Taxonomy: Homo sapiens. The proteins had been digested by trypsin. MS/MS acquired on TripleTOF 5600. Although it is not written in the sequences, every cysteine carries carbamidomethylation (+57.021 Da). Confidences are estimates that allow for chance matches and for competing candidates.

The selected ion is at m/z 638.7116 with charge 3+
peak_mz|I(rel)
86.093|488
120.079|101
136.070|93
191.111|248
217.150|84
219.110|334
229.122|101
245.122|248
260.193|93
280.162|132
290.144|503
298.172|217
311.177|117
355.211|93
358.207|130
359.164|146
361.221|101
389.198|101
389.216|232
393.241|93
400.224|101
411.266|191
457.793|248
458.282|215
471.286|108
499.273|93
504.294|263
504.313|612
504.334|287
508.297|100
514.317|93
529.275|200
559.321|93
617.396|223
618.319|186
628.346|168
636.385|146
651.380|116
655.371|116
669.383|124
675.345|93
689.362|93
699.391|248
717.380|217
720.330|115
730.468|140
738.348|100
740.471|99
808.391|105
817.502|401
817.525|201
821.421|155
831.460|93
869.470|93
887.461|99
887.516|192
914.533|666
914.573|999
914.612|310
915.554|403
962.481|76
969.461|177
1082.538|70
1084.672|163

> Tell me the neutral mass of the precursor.
In daltons, 1913.113, from (m/z − 1.00728) × 3.

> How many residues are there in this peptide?
Its length is 19 residues.

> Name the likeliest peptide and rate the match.
AFAVVASALGIPSLLPFLK (secure)

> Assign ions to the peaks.
260.193 -> y2 | 504.313 -> y4 | 617.396 -> y5 | 730.468 -> y6 | 817.525 -> y7 | 914.573 -> y8 | 457.793 -> y8++ | 1084.672 -> y10 | 219.110 -> b2 | 290.144 -> b3 | 389.216 -> b4 | 559.321 -> b6 | 717.380 -> b8 | 887.516 -> b10 | 628.346 -> b7-H2O | 699.391 -> b8-H2O | 869.470 -> b10-H2O | 361.221 -> a4 | 280.162 -> internal-IPS-H2O | 298.172 -> internal-IPS | 86.093 -> imm. L/I | 120.079 -> imm. F

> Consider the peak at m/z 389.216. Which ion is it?
The peak at m/z 389.216 belongs to b4, i.e. the first 4 residues (AFAV), charge 1+.